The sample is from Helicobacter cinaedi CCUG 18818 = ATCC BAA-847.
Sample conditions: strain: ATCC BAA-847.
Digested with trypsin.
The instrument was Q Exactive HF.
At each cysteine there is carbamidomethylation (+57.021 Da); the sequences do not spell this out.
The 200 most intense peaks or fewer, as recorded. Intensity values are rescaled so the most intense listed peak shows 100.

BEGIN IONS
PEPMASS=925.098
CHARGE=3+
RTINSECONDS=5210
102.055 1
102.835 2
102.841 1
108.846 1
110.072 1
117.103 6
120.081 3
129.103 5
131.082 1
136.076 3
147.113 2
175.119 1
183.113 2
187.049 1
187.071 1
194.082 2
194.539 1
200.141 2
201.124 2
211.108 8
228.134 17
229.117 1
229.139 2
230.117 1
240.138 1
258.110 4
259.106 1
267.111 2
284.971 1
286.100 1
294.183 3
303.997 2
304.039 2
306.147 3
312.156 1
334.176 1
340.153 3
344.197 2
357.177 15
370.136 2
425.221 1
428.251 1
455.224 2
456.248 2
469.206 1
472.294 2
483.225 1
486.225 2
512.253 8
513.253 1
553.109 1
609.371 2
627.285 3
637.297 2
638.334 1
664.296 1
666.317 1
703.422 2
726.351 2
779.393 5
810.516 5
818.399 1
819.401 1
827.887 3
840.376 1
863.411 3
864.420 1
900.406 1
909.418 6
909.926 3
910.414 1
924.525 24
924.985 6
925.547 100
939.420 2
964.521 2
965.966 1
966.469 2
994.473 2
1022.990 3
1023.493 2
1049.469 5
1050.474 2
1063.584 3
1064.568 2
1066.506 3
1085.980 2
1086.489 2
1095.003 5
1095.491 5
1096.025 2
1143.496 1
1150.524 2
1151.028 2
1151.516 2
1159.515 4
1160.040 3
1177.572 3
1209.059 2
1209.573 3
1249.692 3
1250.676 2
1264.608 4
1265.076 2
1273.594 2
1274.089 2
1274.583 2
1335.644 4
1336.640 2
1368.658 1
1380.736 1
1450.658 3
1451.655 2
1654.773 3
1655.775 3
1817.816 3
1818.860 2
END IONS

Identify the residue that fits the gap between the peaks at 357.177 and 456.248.
The match is valine (V): gap 99.071, residue mass 99.068.

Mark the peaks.
102.06 [imm(E)] | 110.07 [imm(H)] | 120.08 [imm(F)] | 129.10 [y1-18] | 136.08 [imm(Y)] | 147.11 [y1] | 187.07 [internal EG] | 200.14 [a2] | 211.11 [b2-17] | 228.13 [b2] | 229.14 [b2 13C] | 230.12 [internal QE-28] | 258.11 [internal QE] | 259.11 [internal GSGG] | 267.11 [internal EH] | 294.18 [y2] | 334.18 [internal GIY] | 340.15 [b3-17] | 344.20 [internal ASKG] | 357.18 [b3] | 425.22 [y3] | 428.25 [a4] | 456.25 [b4] | 486.23 [internal QEVE] | 512.25 [y4] | 513.25 [y4 13C] | 627.29 [y5] | 726.35 [y6] | 827.89 [y15(2+)] | 863.41 [y7] | 864.42 [y7 13C] | 900.41 [y16-18(2+)] | 909.42 [y16(2+)] | 909.93 [y16(2+) 13C] | 965.97 [y17(2+)] | 966.47 [y17(2+) 13C] | 994.47 [y18(2+)] | 1022.99 [y19(2+)] | 1023.49 [y19(2+) 13C] | 1049.47 [y9] | 1050.47 [y9 13C] | 1066.51 [y20(2+)] | 1085.98 [y21-18(2+)] | 1086.49 [y21-18(2+) 13C] | 1095.00 [y21(2+)] | 1150.52 [y22-18(2+)] | 1151.03 [y22-18(2+) 13C] | 1159.52 [y22(2+)] | 1177.57 [y10] | 1209.06 [y23(2+)] | 1264.61 [y11] | 1265.08 [y24-17(2+)] | 1273.59 [y24(2+)] | 1274.09 [y24(2+) 13C] | 1274.58 [y24(2+) 13C2] | 1335.64 [y12] | 1336.64 [y12 13C] | 1450.66 [y13] | 1451.66 [y13 13C] | 1654.77 [y15] | 1655.78 [y15 13C] | 1817.82 [y16]

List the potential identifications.
VQEVEGSGGIYGFDASKGEHVDSMFK
Match probability: 99%
Lower-ranked matches: none found

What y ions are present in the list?
y1, y2, y3, y4, y5, y6, y7, y9, y10, y11, y12, y13, y15, y16, y17, y18, y19, y20, y21, y22, y23 and y24.